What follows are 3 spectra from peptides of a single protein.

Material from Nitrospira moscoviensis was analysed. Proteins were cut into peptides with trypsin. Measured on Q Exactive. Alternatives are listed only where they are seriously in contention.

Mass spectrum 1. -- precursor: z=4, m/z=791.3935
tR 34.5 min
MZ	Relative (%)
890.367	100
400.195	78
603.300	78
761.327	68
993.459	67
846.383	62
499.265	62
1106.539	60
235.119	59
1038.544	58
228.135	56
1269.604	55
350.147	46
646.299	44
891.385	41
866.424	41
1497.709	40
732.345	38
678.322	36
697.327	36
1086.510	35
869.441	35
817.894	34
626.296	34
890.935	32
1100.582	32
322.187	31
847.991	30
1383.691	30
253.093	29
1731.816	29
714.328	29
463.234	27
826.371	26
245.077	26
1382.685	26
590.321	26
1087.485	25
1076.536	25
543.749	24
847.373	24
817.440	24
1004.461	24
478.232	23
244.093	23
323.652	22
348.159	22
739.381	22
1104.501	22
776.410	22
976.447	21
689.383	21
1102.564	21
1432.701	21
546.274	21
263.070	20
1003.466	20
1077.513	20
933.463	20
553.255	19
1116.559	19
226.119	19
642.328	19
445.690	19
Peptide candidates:
1. RGADVM(ox)DEITILTPHDLYLFNEGSHFR (confident, 99%)
Peak assignments: internal PH 235.119 | internal NE 244.093 | internal DE 245.077 | internal HD 253.093 | internal M(ox)D 263.070 | y2+ 322.187 | b6++ 323.652 | internal PHD 350.147 | b4+ 400.195 | b8++ 445.690 | internal PHDL 463.234 | b5+ 499.265 | b10-H2O++ 543.749 | y4+ 546.274 | y5+ 603.300 | y10-H2O++ 626.296 | b6+ 646.299 | b7-CH4SO+ 697.327 | y6-H2O+ 714.328 | y6+ 732.345 | internal PHDLYL 739.381 | b7+ 761.327 | y13++ 817.894 | b8-CH4SO+ 826.371 | y7+ 846.383 | y14++ 866.424 | b8+ 890.367 | b16++ 890.935 | y8+ 993.459 | b9+ 1003.466 | b9+ 13C 1004.461 | b19-H2O++ 1076.536 | b10-NH3+ 1087.485 | b10+ 1104.501 | y9+ 1106.539 | y10+ 1269.604 | y11+ 1382.685 | y11+ 13C 1383.691 | y12+ 1497.709 | y14+ 1731.816

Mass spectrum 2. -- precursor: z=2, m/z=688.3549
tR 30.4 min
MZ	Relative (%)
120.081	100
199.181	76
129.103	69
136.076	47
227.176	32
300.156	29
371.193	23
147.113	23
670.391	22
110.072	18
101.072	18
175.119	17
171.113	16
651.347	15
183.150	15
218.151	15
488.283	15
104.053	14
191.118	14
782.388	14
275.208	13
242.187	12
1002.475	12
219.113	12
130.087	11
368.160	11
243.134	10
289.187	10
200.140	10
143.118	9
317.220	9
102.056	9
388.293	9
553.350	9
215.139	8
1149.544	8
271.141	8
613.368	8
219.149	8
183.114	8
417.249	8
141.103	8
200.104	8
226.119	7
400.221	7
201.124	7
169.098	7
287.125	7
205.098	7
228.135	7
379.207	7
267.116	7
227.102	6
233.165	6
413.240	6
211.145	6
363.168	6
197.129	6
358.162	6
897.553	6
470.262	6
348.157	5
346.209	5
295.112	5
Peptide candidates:
1. LLFGYMYAQAAK (probable, 90%)
Peak assignments: Imm-Q 101.072 | Imm-M 104.053 | Imm-F 120.081 | y1-H2O+ 129.103 | y1-NH3+ 130.087 | Imm-Y 136.076 | y1+ 147.113 | a2+ 199.181 | internal AQ 200.104 | y2-H2O+ 200.140 | y2-NH3+ 201.124 | internal FG 205.098 | y2+ 218.151 | b2+ 227.176 | internal YM-CO 267.116 | internal AQA 271.141 | y3+ 289.187 | internal YM 295.112 | internal YAQ 363.168 | internal FGY 368.160 | y4-NH3+ 400.221 | y4+ 417.249 | y5+ 488.283 | y6+ 651.347 | y7+ 782.388 | y9+ 1002.475 | y10+ 1149.544

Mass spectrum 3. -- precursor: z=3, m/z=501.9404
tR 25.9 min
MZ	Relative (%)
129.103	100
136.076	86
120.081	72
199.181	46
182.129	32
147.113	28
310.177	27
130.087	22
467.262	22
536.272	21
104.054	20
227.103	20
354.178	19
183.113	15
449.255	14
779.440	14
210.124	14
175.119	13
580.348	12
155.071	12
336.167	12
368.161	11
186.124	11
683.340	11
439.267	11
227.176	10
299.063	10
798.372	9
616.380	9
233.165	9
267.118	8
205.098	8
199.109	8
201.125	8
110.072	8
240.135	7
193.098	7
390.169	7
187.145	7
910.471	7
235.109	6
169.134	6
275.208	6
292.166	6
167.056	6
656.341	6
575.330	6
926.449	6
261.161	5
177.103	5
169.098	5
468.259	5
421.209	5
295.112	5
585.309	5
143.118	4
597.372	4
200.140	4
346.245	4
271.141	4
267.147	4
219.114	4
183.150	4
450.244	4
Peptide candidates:
1. LLFGYMYAQAAKK (confident, 99%)
Peak assignments: Imm-M 104.054 | Imm-F 120.081 | y1-H2O+ 129.103 | y1-NH3+ 130.087 | Imm-Y 136.076 | y1+ 147.113 | a2+ 199.181 | b2+ 227.176 | internal AQA 271.141 | y2+ 275.208 | y3+ 346.245 | internal FGY 368.161 | y6+ 616.380 | y7+ 779.440

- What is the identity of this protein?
  1,4-alpha-glucan branching enzyme GlgB (glgB, A0A0K2GH17).

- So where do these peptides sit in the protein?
  RGADVMDEITILTPHDLYLFNEGSHFR (6-32), LLFGYMYAQAAK (469-480), LLFGYMYAQAAKK (469-481).

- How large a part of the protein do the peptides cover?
  40 of 645 residues covered (6%).